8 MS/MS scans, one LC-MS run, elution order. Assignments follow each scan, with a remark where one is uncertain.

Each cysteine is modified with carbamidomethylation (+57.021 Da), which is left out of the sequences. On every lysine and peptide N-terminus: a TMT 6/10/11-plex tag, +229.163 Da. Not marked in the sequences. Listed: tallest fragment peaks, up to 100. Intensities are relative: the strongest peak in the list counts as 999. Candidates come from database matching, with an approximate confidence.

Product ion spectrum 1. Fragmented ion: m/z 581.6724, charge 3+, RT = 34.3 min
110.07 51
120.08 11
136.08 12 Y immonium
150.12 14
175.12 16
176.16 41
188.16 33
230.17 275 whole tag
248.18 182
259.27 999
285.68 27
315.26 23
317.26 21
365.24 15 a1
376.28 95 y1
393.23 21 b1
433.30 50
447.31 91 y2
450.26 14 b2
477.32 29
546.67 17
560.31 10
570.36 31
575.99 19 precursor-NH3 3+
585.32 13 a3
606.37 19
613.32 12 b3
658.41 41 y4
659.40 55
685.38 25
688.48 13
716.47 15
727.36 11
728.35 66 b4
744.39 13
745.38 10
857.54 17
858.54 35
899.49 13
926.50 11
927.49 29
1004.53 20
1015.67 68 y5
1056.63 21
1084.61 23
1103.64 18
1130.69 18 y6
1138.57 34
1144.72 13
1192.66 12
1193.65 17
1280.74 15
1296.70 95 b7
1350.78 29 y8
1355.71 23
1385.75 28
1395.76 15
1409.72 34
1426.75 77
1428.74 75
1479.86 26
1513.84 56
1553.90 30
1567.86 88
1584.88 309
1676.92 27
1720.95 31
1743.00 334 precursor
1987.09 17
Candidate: YGYN[Deamidated]KPNAK
Confidence: 80%
Other contenders: YGYNKPN[Deamidated]AK (15%)
The site of the modification is ambiguous.
Organism: Bacillus subtilis

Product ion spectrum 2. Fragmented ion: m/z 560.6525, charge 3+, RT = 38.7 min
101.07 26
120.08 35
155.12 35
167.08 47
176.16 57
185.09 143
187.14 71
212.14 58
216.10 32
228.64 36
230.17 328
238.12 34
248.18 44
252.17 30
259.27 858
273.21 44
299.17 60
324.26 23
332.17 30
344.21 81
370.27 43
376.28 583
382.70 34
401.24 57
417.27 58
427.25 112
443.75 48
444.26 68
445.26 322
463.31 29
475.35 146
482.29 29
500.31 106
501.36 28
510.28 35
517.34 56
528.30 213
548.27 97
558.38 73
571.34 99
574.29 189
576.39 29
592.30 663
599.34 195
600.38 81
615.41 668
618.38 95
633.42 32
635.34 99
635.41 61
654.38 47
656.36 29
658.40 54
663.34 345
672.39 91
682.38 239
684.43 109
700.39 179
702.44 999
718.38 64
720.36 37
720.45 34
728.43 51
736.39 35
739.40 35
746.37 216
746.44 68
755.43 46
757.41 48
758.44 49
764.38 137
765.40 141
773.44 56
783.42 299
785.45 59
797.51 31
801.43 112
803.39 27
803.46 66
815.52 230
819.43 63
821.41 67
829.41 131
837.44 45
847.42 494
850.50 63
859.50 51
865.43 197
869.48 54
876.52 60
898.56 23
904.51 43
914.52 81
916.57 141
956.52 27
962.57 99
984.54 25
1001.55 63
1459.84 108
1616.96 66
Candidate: no reliable match

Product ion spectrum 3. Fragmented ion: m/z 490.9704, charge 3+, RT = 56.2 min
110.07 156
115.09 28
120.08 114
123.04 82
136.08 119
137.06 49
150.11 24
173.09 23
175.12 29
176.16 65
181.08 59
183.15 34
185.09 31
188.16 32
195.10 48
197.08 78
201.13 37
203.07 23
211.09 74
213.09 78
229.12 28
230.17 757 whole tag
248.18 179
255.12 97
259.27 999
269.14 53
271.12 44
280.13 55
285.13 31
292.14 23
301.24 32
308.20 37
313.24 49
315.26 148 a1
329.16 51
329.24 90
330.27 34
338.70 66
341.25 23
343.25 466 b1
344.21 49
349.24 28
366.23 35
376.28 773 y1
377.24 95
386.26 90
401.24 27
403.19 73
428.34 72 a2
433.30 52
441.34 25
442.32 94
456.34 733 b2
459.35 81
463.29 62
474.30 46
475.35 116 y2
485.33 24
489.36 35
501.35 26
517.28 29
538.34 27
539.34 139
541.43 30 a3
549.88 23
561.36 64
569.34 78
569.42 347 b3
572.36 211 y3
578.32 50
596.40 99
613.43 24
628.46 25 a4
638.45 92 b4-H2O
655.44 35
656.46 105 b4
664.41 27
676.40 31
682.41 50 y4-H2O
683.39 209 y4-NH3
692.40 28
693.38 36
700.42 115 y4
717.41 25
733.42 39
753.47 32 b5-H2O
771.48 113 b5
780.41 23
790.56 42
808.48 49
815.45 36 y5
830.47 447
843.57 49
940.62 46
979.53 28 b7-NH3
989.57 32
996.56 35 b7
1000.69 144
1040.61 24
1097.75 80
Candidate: IILSDQN[Ammonia-loss]VK
Confidence: 65%
Other contenders: IILSDQ[Ammonia-loss]NVK (10%)
The site of the modification is ambiguous.

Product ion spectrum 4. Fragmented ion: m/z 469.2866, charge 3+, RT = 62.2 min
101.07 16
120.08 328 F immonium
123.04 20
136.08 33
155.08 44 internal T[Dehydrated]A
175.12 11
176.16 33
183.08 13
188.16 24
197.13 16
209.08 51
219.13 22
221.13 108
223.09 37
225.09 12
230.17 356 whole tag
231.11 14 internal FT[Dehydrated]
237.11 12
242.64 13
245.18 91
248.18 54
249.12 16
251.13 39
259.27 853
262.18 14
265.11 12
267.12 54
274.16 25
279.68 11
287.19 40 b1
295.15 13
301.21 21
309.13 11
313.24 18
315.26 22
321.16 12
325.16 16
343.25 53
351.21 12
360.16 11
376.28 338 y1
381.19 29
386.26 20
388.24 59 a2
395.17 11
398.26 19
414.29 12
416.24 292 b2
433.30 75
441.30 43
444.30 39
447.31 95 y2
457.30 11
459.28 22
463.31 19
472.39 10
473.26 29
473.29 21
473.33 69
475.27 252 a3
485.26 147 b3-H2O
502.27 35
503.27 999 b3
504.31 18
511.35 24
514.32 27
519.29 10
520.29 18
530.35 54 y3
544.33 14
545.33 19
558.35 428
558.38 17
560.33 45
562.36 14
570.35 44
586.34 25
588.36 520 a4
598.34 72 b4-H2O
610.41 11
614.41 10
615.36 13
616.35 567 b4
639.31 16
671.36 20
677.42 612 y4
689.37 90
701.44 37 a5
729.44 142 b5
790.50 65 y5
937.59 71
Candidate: GESLIFT[Dehydrated]AK
Confidence: 85%
Precursor error: -0.2 ppm
Residues whose order the peaks leave open: none

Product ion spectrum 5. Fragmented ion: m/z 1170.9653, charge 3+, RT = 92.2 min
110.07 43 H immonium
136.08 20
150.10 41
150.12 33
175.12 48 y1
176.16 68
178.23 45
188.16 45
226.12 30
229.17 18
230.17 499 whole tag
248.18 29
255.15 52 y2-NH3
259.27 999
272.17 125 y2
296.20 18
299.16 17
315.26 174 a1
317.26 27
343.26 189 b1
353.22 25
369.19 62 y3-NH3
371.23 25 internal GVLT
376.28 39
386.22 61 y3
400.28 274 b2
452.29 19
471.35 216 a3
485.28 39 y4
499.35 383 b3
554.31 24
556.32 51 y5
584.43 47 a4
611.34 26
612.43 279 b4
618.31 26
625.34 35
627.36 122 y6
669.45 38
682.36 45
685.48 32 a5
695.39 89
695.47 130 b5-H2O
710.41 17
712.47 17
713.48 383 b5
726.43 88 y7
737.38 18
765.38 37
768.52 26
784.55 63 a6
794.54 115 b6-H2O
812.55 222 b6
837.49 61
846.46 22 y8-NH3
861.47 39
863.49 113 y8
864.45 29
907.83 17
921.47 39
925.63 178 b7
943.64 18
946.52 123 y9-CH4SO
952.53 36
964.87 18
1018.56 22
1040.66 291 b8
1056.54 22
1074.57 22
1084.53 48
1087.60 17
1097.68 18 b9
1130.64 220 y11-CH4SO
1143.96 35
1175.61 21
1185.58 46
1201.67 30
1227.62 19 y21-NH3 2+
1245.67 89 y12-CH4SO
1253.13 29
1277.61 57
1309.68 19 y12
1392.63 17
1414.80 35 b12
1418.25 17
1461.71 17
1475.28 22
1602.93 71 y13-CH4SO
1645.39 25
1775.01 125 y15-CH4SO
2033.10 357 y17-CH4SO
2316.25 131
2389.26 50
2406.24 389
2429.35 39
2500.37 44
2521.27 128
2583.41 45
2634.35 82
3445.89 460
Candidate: IGVLTVLN[Deamidated]GTTDEETAKDIAM[Oxidation]HVAAVNPR
Confidence: 99%
Precursor error: -1.8 ppm
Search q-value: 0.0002
Organism: Bacillus subtilis
Residues whose order the peaks leave open: T10-D12, E13-K17, D18-M21

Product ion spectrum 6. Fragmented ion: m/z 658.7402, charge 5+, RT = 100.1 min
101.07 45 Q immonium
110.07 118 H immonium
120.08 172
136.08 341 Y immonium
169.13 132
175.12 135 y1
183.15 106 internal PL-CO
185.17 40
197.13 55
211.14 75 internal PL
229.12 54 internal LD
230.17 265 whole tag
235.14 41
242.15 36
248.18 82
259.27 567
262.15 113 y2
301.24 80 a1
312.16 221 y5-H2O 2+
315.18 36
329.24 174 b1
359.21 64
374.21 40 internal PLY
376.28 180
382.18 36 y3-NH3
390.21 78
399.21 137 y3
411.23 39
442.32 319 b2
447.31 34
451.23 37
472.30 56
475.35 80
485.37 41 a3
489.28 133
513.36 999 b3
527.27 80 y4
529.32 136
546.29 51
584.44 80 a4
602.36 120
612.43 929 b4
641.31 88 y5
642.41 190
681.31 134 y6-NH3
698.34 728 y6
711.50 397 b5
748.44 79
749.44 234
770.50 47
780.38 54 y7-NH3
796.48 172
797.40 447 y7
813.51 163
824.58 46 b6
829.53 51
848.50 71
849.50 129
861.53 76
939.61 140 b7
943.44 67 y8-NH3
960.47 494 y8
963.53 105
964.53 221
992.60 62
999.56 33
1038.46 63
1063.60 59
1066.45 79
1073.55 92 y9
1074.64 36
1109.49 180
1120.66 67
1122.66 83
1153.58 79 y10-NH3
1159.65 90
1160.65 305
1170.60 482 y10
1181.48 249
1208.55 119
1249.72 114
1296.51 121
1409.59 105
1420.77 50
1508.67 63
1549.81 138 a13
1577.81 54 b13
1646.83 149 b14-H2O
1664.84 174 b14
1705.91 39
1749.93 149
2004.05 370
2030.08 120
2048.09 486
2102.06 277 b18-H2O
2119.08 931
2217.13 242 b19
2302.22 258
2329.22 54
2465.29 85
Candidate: VLAVVLDAGTNQESLLNDPLYVGNQHSR plus a calcium ion in place of two protons (+37.947 Da), site not determined
Confidence: 90%
Organism: Bacillus subtilis

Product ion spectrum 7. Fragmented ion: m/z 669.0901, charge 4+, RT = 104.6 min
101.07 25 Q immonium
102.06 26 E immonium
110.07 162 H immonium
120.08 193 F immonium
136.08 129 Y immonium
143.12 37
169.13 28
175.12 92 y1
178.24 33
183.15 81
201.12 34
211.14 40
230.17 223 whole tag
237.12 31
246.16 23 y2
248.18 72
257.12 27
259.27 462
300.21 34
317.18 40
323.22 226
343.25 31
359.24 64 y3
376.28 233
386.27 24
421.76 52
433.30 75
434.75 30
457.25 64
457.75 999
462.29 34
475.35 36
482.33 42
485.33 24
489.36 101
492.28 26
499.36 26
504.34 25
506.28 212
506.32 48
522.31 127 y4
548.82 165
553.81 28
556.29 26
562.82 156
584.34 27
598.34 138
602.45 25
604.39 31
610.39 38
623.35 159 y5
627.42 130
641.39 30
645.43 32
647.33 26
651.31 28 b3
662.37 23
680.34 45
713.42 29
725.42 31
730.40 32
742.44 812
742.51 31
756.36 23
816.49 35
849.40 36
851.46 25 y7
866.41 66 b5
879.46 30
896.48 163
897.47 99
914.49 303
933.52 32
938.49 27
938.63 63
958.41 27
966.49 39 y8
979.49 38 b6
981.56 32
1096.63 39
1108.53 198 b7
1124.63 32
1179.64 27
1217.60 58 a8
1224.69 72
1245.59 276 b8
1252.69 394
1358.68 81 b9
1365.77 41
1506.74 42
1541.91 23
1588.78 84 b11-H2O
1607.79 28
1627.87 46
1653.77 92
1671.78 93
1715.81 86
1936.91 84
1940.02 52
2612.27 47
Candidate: NFCSQLEHIFTVDDLTYLAR picked at isotope +2
Confidence: 99%
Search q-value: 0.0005
Organism: Bacillus subtilis
Residues whose order the peaks leave open: N1-C3, S4-Q5, F10-V12, D14-L15

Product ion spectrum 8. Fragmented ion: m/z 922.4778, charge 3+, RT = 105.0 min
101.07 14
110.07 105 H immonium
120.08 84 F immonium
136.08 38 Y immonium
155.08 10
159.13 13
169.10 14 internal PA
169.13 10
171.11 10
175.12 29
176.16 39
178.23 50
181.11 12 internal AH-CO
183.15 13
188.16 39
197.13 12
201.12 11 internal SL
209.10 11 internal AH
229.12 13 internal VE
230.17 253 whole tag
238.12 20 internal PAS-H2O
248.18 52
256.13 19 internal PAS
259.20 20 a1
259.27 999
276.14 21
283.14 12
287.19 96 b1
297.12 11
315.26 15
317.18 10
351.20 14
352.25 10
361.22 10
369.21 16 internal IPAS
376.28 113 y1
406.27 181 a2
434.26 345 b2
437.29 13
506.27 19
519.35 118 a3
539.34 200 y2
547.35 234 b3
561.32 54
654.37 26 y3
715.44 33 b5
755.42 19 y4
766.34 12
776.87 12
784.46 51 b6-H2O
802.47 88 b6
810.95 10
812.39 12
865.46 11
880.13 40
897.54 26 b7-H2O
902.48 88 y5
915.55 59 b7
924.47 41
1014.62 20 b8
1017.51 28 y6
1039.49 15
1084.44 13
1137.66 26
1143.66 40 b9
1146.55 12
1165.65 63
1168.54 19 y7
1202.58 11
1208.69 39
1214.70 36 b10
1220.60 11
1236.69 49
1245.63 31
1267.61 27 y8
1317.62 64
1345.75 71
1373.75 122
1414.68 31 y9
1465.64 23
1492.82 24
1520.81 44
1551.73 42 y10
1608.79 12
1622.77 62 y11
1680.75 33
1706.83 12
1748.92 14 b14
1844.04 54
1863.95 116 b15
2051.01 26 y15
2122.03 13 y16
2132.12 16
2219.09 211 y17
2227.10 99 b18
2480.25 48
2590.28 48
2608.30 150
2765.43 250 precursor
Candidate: GFIPASLVEAHFVEDFTDYK + a sodium ion in place of a proton (+21.982 Da) (site open)
Confidence: 90%
Organism: Bacillus subtilis

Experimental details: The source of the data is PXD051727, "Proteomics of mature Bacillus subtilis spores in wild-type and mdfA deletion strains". The sample was taken from Bacillus subtilis PY79. Recorded for this sample: strain: PY79; material: mature spores; extract: high pH reversed-phase peptide fraction; fraction: 5. Protein digestion was performed with trypsin. Instrument: Orbitrap Fusion.